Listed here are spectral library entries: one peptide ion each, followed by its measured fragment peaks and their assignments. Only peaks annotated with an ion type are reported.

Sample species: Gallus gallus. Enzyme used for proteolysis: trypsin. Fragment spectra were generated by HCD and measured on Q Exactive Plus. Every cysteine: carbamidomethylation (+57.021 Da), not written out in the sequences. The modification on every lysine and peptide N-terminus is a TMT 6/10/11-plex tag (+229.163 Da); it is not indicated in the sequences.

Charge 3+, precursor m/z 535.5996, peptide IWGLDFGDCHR
110.07   13 = H immonium
112.09   2 = R-NH3 immonium
120.08   100 = F immonium
133.04   4 = C(cam) immonium
143.12   5 = internal GL-CO
158.09   5 = y1-NH3
159.09   5 = W immonium
171.11   3 = internal GL
175.12   25 = y1
177.10   2 = internal FG-CO
205.09   2 = internal FG
228.09   2 = y3-NH3++
229.12   3 = internal LD
230.17   28 = intact tag
236.61   5 = y3++
244.11   1 = internal WG
286.14   1 = internal GLD
294.12   4 = y4++
295.15   3 = y2-NH3
298.09   4 = internal CH
312.18   9 = y2
313.62   1 = y5-H2O++
315.26   16 = a1
320.12   2 = internal DFG
322.63   8 = y5++
343.25   30 = b1
396.17   8 = y6++
455.18   6 = y3-NH3
472.21   35 = y3
501.34   3 = a2
529.33   17 = b2
558.36   4 = a3
570.20   2 = y4-NH3
586.35   82 = b3
587.23   12 = y4
626.24   2 = y5-H2O
627.23   3 = y5-NH3
644.25   54 = y5
671.44   7 = a4
699.44   12 = b4
773.31   2 = y6-H2O
774.30   2 = y6-NH3
791.32   21 = y6
814.46   42 = b5
889.32   2 = y7-NH3
906.35   15 = y7
Match probability: 0.99

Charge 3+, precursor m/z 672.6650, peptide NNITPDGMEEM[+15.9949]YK
102.06   14 = E immonium
104.05   26 = M immonium
136.08   11 = Y immonium
161.07   4 = internal GM-CO
185.09   7 = internal PD-CO
189.07   4 = internal GM
213.09   27 = internal PD
230.17   47 = intact tag
241.08   7 = internal EE-H2O
259.07   9 = internal EM[+15.9949]-H2O
259.09   7 = internal EE
261.09   6 = internal ME
270.11   52 = internal PDG
277.09   5 = internal EM[+15.9949]
311.69   12 = y3-CH4SO++
343.69   6 = y3++
344.21   13 = b1
376.27   99 = y1
401.15   6 = internal PDGM
430.26   9 = a2
458.25   74 = b2
530.19   11 = internal PDGME
539.34   100 = y2
543.34   29 = a3
571.34   76 = b3
622.37   39 = y3-CH4SO
654.38   19 = b4-H2O
659.23   4 = internal PDGMEE
686.37   19 = y3
751.42   36 = y4-CH4SO
797.41   4 = y4-H2O
815.42   17 = y4
880.46   19 = y5-CH4SO
884.46   25 = b6
926.45   5 = y5-H2O
941.49   57 = b7
944.46   10 = y5
1044.53   9 = a8
1068.53   4 = y7-CH4SO
1072.53   16 = b8
1183.55   4 = b9-H2O
1201.56   7 = b9
1280.60   9 = y9-CH4SO
1330.62   4 = b10
Match probability: 0.99